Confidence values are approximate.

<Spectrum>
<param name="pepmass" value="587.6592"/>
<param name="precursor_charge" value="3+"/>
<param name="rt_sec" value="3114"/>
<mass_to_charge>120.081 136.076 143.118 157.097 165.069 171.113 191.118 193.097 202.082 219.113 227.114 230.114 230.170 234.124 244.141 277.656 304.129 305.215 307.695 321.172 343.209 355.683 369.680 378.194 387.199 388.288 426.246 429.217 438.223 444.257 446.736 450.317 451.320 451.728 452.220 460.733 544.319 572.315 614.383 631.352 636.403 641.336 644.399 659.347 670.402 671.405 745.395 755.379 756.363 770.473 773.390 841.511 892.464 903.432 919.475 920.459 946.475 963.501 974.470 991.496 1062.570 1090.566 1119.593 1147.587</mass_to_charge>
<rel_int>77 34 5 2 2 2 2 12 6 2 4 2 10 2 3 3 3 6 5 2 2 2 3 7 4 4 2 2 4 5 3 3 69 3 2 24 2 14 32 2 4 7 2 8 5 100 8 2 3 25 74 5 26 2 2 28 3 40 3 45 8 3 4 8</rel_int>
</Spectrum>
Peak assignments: 120.08 F immonium; 136.08 Y immonium; 143.12 int(AV-CO); 157.10 int(VG); 171.11 int(AV); 191.12 int(FA-CO); 202.08 int(SN); 219.11 int(FA); 227.11 b2-NH3; 230.11 int(TQ); 244.14 b2; 277.66 b5-H2O²⁺; 305.22 whole tag; 307.70 y2²⁺; 321.17 b6-H2O²⁺; 343.21 b3; 378.19 b7-H2O²⁺; 387.20 b7²⁺; 426.25 b4-H2O; 444.26 b4; 451.32 y1; 451.73 b8-H2O²⁺; 452.22 b8-NH3²⁺; 460.73 b8²⁺; 544.32 a5; 572.32 b5; 614.38 y2; 631.35 a6; 641.34 b6-H2O; 659.35 b6; 671.41 y3; 745.40 a7; 755.38 b7-H2O; 756.36 b7-NH3; 770.47 y4; 773.39 b7; 841.51 y5; 892.46 a8; 903.43 b8-NH3; 920.46 b8; 963.50 a9; 974.47 b9-NH3; 991.50 b9; 1062.57 a10; 1090.57 b10; 1119.59 a11; 1147.59 b11
Call: SRVTQSNFAVGYK(+304.21) (prob. 99%)
Modified residues: a TMTpro tag on K13; Chemical formula: C72[13C]7H126N20[15N]2O23; Calculated monoisotopic mass: 1759.9542 Da; Error: +0.9 ppm; Intensity explained: 92%; Cleavages seen: 11 of 12; Protein match: Non-selective voltage-gated ion channel VDAC1 (Vdac1, Q60932); Protein positions: 175-187; Species: Mus musculus; Observed mass: 1759.956 Da

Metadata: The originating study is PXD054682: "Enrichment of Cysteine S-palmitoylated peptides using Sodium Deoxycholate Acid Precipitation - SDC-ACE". Organisms in this study: Acyrthosiphon pisum and Mus musculus. The study introduces SDC-ACE, an enrichment method for S-palmitoylated peptides based on their co-precipitation with sodium deoxycholate under acidic conditions. It is applied to mouse brain, to six mouse tissues compared by TMTpro labelling, and to brains of diabetic db/db mice versus wild type. Experimental condition: material: tissue membrane protein fraction (pooled TMT mix of six tissues); tmt channels: kidney, heart, brain, liver, brown adipose tissue, white adipose tissue (2 replicates each), tissue mixture; extract: SDC-ACE enriched de-palmitoylated peptides; method: TMTpro labelling, high pH RP fractionation, Orbitrap Exploris 480, HCD; fraction: high pH fraction 05. Proteins were proteolysed with trypsin. Frag. method: HCD.